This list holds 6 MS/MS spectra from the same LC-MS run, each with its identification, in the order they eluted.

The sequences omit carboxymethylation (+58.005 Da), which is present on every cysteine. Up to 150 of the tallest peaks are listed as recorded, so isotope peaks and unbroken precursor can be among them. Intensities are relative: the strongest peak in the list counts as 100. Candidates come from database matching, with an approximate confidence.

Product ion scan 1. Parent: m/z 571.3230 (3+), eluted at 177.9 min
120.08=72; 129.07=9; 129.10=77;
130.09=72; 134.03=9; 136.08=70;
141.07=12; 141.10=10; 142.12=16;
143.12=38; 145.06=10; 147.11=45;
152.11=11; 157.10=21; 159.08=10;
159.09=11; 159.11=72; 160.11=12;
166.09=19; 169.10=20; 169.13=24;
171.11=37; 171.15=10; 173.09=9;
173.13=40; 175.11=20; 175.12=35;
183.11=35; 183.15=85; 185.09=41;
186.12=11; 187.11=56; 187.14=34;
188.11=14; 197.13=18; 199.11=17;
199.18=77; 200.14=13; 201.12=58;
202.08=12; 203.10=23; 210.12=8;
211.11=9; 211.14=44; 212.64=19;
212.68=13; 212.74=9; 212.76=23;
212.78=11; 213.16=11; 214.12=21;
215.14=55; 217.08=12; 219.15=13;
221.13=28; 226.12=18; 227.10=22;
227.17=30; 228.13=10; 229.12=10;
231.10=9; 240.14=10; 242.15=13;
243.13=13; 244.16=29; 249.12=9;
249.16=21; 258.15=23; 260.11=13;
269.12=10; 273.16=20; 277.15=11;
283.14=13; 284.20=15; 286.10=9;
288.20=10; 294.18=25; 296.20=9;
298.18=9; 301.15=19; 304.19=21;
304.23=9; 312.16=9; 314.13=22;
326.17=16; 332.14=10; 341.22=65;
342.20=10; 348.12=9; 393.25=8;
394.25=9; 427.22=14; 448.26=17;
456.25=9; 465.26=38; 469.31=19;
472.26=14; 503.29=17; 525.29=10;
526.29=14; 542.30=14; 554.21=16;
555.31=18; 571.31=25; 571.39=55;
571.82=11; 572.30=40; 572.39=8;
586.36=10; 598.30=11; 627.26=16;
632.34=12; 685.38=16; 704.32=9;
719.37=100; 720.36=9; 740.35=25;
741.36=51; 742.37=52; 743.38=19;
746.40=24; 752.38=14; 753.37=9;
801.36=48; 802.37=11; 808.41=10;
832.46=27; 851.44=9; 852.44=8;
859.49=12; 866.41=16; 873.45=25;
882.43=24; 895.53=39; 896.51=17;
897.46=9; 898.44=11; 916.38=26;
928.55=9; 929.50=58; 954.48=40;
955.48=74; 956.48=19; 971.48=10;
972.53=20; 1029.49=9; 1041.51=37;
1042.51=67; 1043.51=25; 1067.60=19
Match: TTELTVTAPLTDKPPK (very high)
Precursor mass error: +4.0 ppm
Marked peaks:
| m/z | ion |
|---|---|
| 129.10 | y1-H2O |
| 130.09 | y1-NH3 |
| 147.11 | y1 |
| 171.11 | y3++ |
| 175.11 | a2 |
| 185.09 | b2-H2O |
| 203.10 | b2 |
| 244.16 | y2 |
| 314.13 | b3-H2O |
| 332.14 | b3 |
| 341.22 | y3 |
| 427.22 | b4-H2O |
| 448.26 | y8++ |
| 469.31 | y4 |
| 685.38 | y6 |
| 746.40 | b7 |
| 895.53 | y8 |
| 1067.60 | y10 |

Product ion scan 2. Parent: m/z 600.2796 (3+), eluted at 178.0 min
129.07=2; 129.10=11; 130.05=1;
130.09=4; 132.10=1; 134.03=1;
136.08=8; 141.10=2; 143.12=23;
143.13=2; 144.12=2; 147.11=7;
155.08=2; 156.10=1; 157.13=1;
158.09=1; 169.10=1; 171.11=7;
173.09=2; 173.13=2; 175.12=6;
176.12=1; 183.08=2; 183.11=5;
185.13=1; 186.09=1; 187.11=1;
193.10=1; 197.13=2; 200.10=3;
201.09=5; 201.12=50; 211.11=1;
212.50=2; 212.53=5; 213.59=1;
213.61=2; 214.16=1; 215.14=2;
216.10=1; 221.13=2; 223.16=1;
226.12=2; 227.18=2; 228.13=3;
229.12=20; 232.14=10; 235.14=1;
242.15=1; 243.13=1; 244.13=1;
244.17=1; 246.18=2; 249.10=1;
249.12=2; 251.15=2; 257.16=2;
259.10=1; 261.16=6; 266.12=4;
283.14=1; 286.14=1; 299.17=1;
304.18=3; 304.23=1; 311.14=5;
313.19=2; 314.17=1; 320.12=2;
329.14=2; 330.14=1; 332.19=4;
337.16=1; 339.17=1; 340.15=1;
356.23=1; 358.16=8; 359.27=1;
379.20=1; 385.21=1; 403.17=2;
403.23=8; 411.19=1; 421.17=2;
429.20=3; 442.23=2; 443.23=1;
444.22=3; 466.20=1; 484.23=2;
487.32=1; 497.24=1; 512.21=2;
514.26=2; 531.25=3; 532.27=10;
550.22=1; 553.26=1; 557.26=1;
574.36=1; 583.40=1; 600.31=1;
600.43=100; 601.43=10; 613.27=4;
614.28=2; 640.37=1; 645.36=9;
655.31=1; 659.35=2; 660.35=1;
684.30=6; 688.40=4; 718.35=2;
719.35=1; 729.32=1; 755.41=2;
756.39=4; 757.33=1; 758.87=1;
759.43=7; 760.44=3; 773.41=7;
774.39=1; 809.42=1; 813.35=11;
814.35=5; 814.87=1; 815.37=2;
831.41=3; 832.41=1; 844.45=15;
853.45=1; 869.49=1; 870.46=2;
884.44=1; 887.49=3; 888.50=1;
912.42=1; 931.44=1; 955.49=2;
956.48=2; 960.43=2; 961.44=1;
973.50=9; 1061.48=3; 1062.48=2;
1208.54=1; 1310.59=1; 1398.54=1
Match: AVDGFTFTEGDKSPDGR (very high)
Precursor mass error: +0.0 ppm | Protein's organism: Callithrix jacchus
Marked peaks:
| m/z | ion |
|---|---|
| 143.12 | a2 |
| 144.12 | a2 M+1 |
| 158.09 | y1-NH3 |
| 171.11 | b2 |
| 175.12 | y1 |
| 176.12 | y1 M+1 |
| 213.61 | y4-H2O++ |
| 232.14 | y2 |
| 286.14 | b3 |
| 330.14 | y3-NH3 |
| 444.22 | y4 |
| 531.25 | y5 |
| 655.31 | y12++ |
| 659.35 | y6 |
| 660.35 | y6 M+1 |
| 960.43 | y9 |
| 961.44 | y9 M+1 |
| 1061.48 | y10 |
| 1062.48 | y10 M+1 |

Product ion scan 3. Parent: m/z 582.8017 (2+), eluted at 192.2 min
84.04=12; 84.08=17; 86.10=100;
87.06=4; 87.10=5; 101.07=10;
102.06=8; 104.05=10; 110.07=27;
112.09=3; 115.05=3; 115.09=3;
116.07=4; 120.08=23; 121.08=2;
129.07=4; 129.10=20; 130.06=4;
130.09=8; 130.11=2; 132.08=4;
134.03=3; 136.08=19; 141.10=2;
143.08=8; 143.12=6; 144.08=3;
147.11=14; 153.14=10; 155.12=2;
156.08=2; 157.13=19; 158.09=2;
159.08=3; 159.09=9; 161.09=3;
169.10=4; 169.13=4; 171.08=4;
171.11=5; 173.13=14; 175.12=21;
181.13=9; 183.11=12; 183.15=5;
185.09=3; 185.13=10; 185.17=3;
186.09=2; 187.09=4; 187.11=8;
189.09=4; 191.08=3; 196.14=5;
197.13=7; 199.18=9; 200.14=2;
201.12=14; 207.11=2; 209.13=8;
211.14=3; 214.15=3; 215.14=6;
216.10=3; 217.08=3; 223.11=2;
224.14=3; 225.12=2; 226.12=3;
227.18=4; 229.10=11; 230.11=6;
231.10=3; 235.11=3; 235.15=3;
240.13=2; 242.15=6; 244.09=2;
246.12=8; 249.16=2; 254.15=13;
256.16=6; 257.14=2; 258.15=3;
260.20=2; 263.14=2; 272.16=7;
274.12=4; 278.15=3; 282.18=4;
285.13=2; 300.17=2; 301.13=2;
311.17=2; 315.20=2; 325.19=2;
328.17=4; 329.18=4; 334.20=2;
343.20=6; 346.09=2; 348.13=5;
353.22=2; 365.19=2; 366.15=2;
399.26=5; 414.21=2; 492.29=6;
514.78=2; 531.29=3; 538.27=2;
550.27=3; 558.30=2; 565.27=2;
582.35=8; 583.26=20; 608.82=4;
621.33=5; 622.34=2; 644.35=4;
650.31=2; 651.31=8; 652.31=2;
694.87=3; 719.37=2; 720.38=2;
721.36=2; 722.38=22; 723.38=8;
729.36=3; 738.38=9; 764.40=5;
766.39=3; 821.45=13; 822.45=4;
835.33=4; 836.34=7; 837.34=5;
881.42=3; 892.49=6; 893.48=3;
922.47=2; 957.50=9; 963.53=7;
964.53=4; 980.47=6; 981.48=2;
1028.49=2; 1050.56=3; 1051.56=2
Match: ALSELTTCLR (very high)
Precursor mass error: +2.8 ppm
Marked peaks:
| m/z | ion |
|---|---|
| 84.04 | imm. E-H2O |
| 86.10 | imm. L/I |
| 87.10 | imm. L/I M+1 |
| 102.06 | imm. E |
| 112.09 | imm. R-NH3 |
| 157.13 | a2 |
| 158.09 | y1-NH3 |
| 175.12 | y1 |
| 185.13 | b2 |
| 254.15 | b3-H2O |
| 272.16 | b3 |
| 538.27 | y9-H2O++ |
| 550.27 | y4 |
| 651.31 | y5 |
| 652.31 | y5 M+1 |
| 764.40 | y6 |
| 980.47 | y8 |
| 981.48 | y8 M+1 |
Further peaks fit a co-eluting peptide: LSAAVTEAFVR (2+, m/z 582.33): b2 201.12, b4 343.20, y4 492.29, y5 621.33, y6 722.38, y7 821.45, y8 892.49, y10 1050.56

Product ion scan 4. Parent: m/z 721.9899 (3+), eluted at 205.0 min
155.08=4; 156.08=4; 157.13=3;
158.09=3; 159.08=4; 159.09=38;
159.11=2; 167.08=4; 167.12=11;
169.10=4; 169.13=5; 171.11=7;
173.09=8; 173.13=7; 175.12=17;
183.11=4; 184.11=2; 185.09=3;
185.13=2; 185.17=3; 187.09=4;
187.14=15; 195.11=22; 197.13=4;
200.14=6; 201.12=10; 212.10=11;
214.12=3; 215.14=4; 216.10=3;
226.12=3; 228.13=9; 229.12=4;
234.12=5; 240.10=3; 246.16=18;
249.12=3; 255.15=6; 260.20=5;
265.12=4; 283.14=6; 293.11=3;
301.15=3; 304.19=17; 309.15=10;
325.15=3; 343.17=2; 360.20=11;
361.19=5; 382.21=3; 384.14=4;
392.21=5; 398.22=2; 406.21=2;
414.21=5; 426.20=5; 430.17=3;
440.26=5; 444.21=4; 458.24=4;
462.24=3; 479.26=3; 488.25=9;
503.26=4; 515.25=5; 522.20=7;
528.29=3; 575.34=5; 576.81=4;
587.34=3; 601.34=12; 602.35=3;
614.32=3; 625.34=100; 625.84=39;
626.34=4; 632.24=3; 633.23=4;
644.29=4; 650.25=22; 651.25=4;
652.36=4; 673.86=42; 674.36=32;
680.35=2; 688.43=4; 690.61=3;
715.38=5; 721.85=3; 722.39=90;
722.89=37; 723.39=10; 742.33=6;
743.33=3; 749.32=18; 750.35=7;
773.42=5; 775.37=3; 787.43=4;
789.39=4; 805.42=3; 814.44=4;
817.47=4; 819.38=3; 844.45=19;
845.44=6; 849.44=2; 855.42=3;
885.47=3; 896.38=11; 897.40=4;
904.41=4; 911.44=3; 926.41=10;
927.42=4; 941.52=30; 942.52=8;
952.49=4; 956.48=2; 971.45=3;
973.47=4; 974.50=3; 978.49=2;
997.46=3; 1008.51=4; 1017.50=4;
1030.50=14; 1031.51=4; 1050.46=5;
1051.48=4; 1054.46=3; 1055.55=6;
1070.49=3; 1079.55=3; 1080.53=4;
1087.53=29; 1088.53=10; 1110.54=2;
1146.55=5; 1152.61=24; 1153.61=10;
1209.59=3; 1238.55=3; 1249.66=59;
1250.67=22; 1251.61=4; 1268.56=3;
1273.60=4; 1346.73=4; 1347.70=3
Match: GPQLFHMDPSGTFVQCDAR (high)
Precursor mass error: -1.6 ppm | Protein's organism: Mus musculus
Marked peaks:
| m/z | ion |
|---|---|
| 155.08 | b2 |
| 158.09 | y1-NH3 |
| 175.12 | y1 |
| 246.16 | y2 |
| 255.15 | a3 |
| 283.14 | b3 |
| 343.17 | y3-H2O |
| 361.19 | y3 |
| 522.20 | y4 |
| 632.24 | y5-H2O |
| 633.23 | y5-NH3 |
| 650.25 | y5 |
| 651.25 | y5 M+1 |
| 680.35 | b6 |
| 749.32 | y6 |
| 896.38 | y7 |
| 926.41 | b8 |
| 927.42 | b8 M+1 |
| 1054.46 | y9 |
| 1238.55 | y11 |
| 1268.56 | b12 |

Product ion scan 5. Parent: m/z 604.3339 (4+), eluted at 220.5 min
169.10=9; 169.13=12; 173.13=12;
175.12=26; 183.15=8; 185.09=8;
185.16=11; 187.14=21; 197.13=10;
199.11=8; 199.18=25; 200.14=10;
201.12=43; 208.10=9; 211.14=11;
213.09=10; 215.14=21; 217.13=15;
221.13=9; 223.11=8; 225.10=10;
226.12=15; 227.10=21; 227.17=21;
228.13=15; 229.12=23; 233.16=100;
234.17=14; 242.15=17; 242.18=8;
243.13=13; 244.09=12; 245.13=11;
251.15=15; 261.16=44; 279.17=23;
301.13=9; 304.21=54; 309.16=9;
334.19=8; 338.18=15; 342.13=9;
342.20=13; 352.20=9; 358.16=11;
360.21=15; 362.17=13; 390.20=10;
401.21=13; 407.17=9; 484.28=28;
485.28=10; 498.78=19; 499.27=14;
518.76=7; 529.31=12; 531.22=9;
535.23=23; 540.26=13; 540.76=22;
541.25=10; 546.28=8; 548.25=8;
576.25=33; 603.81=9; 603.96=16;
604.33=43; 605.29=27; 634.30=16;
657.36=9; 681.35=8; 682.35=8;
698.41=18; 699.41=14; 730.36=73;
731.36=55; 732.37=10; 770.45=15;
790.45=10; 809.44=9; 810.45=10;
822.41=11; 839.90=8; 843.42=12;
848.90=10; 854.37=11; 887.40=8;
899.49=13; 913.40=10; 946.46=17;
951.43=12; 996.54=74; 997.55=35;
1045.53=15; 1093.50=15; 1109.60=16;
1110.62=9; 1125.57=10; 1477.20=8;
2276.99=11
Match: FLEVIKPFCAVLPEIQKPER (high)
Precursor mass error: -0.6 ppm
Marked peaks:
| m/z | ion |
|---|---|
| 175.12 | y1 |
| 233.16 | a2 |
| 234.17 | a2 M+1 |
| 261.16 | b2 |
| 342.20 | int(LEV) |
| 390.20 | b3 |
| 401.21 | y3 |
| 498.78 | y8++ |
| 499.27 | y8++ M+1 |
| 529.31 | y4 |
| 576.25 | int(PFCAV) |
| 604.33 | precursor++++ |
| 657.36 | y5 |
| 770.45 | y6 |
| 899.49 | y7 |
| 996.54 | y8 |
| 997.55 | y8 M+1 |

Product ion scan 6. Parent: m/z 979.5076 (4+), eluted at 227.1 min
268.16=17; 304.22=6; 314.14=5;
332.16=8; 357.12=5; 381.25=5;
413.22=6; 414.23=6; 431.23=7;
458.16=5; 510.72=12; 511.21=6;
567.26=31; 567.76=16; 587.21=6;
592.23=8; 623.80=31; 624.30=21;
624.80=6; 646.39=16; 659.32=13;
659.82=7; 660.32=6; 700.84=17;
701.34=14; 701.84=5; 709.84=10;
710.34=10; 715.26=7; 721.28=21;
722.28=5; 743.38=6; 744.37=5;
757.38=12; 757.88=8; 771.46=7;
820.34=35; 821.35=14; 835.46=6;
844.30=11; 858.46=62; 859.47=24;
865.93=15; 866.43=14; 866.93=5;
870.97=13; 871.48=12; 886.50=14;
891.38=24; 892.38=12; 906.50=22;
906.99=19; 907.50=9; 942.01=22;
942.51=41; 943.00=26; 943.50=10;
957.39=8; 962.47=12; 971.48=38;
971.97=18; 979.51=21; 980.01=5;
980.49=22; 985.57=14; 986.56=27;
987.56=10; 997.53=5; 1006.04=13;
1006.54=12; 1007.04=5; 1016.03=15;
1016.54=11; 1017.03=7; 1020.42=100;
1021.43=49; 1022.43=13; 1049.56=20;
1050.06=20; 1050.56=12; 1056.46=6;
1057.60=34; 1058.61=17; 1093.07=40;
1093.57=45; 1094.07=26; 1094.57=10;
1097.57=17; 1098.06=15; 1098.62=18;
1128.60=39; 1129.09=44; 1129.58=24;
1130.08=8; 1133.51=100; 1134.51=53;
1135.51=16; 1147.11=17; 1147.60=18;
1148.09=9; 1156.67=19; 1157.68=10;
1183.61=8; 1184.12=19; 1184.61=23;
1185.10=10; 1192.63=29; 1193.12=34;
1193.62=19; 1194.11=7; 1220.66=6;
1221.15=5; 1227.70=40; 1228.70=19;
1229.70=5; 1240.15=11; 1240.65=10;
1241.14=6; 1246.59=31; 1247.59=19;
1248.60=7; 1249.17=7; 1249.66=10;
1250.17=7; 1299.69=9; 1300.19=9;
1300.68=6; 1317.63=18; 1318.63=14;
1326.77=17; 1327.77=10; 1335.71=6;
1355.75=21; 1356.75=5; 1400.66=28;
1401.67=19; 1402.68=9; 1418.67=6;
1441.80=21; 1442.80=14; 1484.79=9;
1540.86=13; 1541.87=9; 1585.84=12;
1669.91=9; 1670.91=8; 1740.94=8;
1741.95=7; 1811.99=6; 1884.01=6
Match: (-17.03)-QVHDEEVAELLATLQASSQAAAEVDVAVAKPDLSSALR (very high)
Precursor mass error: +2.7 ppm | Protein's organism: Callithrix jacchus
Marked peaks:
| m/z | ion |
|---|---|
| 414.23 | int(ATLQ) |
| 510.72 | b9++ |
| 511.21 | b9++ M+1 |
| 567.26 | b10++ |
| 567.76 | b10++ M+1 |
| 592.23 | b5 |
| 623.80 | b11++ |
| 624.30 | b11++ M+1 |
| 624.80 | b11++ M+2 |
| 646.39 | y6 |
| 659.32 | b12++ |
| 659.82 | b12++ M+1 |
| 660.32 | b12++ M+2 |
| 700.84 | b13-H2O++ |
| 701.34 | b13-H2O++ M+1 |
| 701.84 | b13-H2O++ M+2 |
| 709.84 | b13++ |
| 710.34 | b13++ M+1 |
| 721.28 | b6 |
| 722.28 | b6 M+1 |
| 757.38 | b14-H2O++ |
| 757.88 | b14-H2O++ M+1 |
| 820.34 | b7 |
| 821.35 | b7 M+1 |
| 835.46 | y16++ |
| 858.46 | y8 |
| 859.47 | y8 M+1 |
| 865.93 | b16++ |
| 866.43 | b16++ M+1 |
| 866.93 | b16++ M+2 |
| 870.97 | y17++ |
| 871.48 | y17++ M+1 |
| 891.38 | b8 |
| 892.38 | b8 M+1 |
| 906.50 | y18++ |
| 906.99 | y18++ M+1 |
| 907.50 | y18++ M+2 |
| 942.01 | y19++ |
| 979.51 | precursor++++ |
| 986.56 | y9 |
| 987.56 | y9 M+1 |
| 997.53 | y20-NH3++ |
| 1006.04 | y20++ |
| 1006.54 | y20++ M+1 |
| 1007.04 | y20++ M+2 |
| 1020.42 | b9 |
| 1021.43 | b9 M+1 |
| 1022.43 | b9 M+2 |
| 1049.56 | y21++ |
| 1050.06 | y21++ M+1 |
| 1050.56 | y21++ M+2 |
| 1057.60 | y10 |
| 1058.61 | y10 M+1 |
| 1093.07 | y22++ |
| 1093.57 | y22++ M+1 |
| 1094.07 | y22++ M+2 |
| 1094.57 | y22++ M+3 |
| 1128.60 | y23++ |
| 1129.09 | y23++ M+1 |
| 1133.51 | b10 |
| 1134.51 | b10 M+1 |
| 1135.51 | b10 M+2 |
| 1156.67 | y11 |
| 1157.68 | y11 M+1 |
| 1183.61 | y24-H2O++ |
| 1184.12 | y24-NH3++ |
| 1192.63 | y24++ |
| 1193.12 | y24++ M+1 |
| 1193.62 | y24++ M+2 |
| 1194.11 | y24++ M+3 |
| 1227.70 | y12 |
| 1228.70 | y12 M+1 |
| 1229.70 | y12 M+2 |
| 1240.15 | y25-H2O++ |
| 1240.65 | y25-H2O++ M+1 |
| 1246.59 | b11 |
| 1247.59 | b11 M+1 |
| 1248.60 | b11 M+2 |
| 1249.17 | y25++ |
| 1249.66 | y25++ M+1 |
| 1250.17 | y25++ M+2 |
| 1299.69 | y26++ |
| 1300.19 | y26++ M+1 |
| 1317.63 | b12 |
| 1318.63 | b12 M+1 |
| 1326.77 | y13 |
| 1327.77 | y13 M+1 |
| 1400.66 | b13-H2O |
| 1401.67 | b13-H2O M+1 |
| 1402.68 | b13-H2O M+2 |
| 1418.67 | b13 |
| 1441.80 | y14 |
| 1442.80 | y14 M+1 |
| 1540.86 | y15 |
| 1541.87 | y15 M+1 |
| 1669.91 | y16 |
| 1670.91 | y16 M+1 |
| 1740.94 | y17 |
| 1741.95 | y17 M+1 |
| 1811.99 | y18 |

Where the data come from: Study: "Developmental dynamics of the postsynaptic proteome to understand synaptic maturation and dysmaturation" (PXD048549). The study's record names Callithrix jacchus and Mus musculus. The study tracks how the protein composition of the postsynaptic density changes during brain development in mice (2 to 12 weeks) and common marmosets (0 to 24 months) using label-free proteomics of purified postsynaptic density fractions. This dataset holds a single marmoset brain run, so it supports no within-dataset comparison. Peptides were generated by digestion with trypsin. These are HCD spectra acquired on Q Exactive HF-X.